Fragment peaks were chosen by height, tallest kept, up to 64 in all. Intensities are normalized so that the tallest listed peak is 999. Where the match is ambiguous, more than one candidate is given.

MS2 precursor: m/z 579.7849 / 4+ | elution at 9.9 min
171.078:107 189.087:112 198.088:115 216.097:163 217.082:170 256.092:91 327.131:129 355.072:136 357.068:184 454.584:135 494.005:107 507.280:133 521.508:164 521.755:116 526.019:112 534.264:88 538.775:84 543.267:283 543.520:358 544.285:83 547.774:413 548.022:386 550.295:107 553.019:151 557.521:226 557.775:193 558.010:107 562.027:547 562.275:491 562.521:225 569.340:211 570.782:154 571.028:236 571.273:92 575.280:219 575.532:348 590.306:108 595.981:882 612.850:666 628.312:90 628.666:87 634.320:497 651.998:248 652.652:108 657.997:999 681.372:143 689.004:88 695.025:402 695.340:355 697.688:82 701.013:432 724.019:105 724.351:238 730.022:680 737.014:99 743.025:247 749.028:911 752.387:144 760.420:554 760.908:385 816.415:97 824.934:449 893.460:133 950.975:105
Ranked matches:
- AGSEADHEGTHSTKRGHAKSRP | confident
Calculated monoisotopic mass: 2315.1115 Da
Error: -0.4 ppm
Matched intensity: 65%
Bonds covered: 11 of 21
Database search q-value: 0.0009
Protein match: Fibrinogen alpha chain (FGA, P02671)
Measured neutral mass: 2315.110 Da
Fragment ions: 658.00 = y18^3, 749.03 = y21^3, 595.98 = y16^3, 730.02 = y20^3, 612.85 = y11^2, 760.42 = y14^2, 562.03 = y21^4, 634.32 = y17^3, 562.28 = y21^4 iso1, 824.93 = y15^2, 701.01 = y19^3, 547.77 = y20^4, 548.02 = y20^4 iso1, 575.53 = parent-17^4, 562.52 = y21^4 iso2, 575.28 = parent-18^4, 569.34 = y10^2, 217.08 = int. SE, 216.10 = b3, 681.37 = y12^2, 454.58 = y12^3, 507.28 = y14^3, 893.46 = y16^2, 327.13 = b4-18, 198.09 = b3-18, 189.09 = int. ST, 526.02 = y19^4, 550.30 = y15^3, 171.08 = int. ST-18, 950.98 = y17^2, 816.42 = y15-17^2

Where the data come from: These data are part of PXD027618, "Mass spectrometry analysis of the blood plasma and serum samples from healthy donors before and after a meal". The sample derives from Homo sapiens. Recorded for this sample: material: blood serum; clinical group: healthy; extract: endogenous peptides (below 10 kDa ultrafiltrate, C18 desalted). The experiment did not involve protease digestion of the sample. The peptides were measured on Q Exactive HF.